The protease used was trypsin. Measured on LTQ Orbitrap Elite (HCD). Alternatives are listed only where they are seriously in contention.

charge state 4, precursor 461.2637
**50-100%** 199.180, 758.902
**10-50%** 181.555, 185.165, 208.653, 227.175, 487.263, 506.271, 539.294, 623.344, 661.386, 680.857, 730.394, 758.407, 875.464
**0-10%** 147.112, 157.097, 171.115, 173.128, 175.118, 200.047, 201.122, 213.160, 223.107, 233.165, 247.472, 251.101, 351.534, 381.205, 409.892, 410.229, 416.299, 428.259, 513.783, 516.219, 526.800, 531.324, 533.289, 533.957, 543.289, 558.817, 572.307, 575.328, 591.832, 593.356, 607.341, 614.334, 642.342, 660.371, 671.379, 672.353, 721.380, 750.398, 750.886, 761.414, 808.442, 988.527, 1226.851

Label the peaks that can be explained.
y13++ 758.902
a2 199.180
y11++ 680.857
y14+++ 539.294
y13+++ 506.271
b2 227.175
int(LV-CO) 185.165
y10++ 623.344
y12++ 730.394
y12+++ 487.263
y7 875.464
y3++ 208.653
y11-NH3++ 672.353
y10-H2O++ 614.334
y14++ 808.442
y13-NH3++ 750.398
y1 175.118
y9++ 558.817
y4 531.324
y12-H2O++ 721.380
y6 761.414
int(LV) 213.160
int(VG) 157.097
y5 660.371
y3 416.299
y6++ 381.205
b11++ 591.832

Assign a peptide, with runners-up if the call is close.
LLVGVDEKLNTEDIKR
Conf.: firm, 99%

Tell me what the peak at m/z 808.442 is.
The peak at m/z 808.442 is assigned to y14++, which represents the last 14 residues (VGVDEKLNTEDIKR), charge 2+.